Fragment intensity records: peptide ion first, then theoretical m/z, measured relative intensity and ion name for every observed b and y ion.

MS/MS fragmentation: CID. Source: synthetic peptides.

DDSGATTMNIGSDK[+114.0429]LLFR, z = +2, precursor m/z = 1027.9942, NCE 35
322.187; 5 y2
435.271; 10 y3
446.152; 3 b5
547.199; 3 b6
548.355; 9 y4
638.854; 1 y10^2
648.247; 3 b7
704.374; 2 y11^2
754.898; 4 y12^2
779.288; 6 b8
790.493; 24 y5
805.422; 12 y13^2
840.941; 3 y14^2
869.451; 5 y15^2
893.331; 5 b9
905.520; 9 y6
912.967; 24 y16^2
970.481; 26 y17^2
992.552; 20 y7
1006.415; 21 b10
1049.574; 100 y8
1063.436; 2 b11
1150.468; 1 b12
1162.658; 27 y9
1265.495; 3 b13
1276.701; 47 y10
1407.741; 24 y11
1507.633; 3 b14
1508.789; 17 y12
1609.837; 8 y13
1620.717; 4 b15
1733.801; 4 b16
1880.870; 4 b17

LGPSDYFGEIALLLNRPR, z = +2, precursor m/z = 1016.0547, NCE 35
428.273; 1 y3
470.225; 1 b5
533.348; 3 y9^2
542.316; 2 y4
655.400; 2 y5
699.914; 2 y12^2
768.484; 4 y6
780.356; 1 b7
781.446; 100 y13^2
838.960; 5 y14^2
880.473; 2 b16^2
881.568; 5 y7
882.476; 3 y15^2
931.002; 6 y16^2
952.605; 7 y8
959.513; 6 y17^2
966.420; 3 b9
1065.689; 8 y9
1079.504; 2 b10
1150.542; 2 b11
1251.753; 3 y11
1263.626; 2 b12
1376.710; 1 b13
1398.822; 2 y12
1759.938; 3 b16

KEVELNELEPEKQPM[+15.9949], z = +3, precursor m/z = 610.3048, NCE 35
243.632; 1 b4^2
263.106; 16 y2
357.213; 3 b3
373.181; 100 y6^2
391.165; 2 y3
421.716; 3 b7^2
437.702; 3 y7^2
478.258; 8 b8^2
486.256; 11 b4
494.244; 4 y8^2
519.260; 7 y4
542.780; 34 b9^2
558.766; 1 y9^2
591.306; 4 b10^2
599.340; 14 b5
648.302; 5 y5
655.827; 1 b11^2
713.383; 2 b6
719.875; 6 b12^2
736.851; 1 y12^2
745.355; 81 y6
783.904; 73 b13^2
786.385; 4 y13^2
832.430; 3 b14^2
842.425; 13 b7
850.906; 13 y14^2
874.398; 7 y7
955.509; 9 b8
1084.552; 36 b9

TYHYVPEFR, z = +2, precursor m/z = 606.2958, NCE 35
322.187; 23 y2
402.177; 18 b3
474.240; 100 y7^2
548.283; 31 y4
555.772; 3 y8^2
565.241; 11 b4
647.351; 24 y5
664.309; 20 b5
810.414; 38 y6
890.404; 11 b7
947.473; 6 y7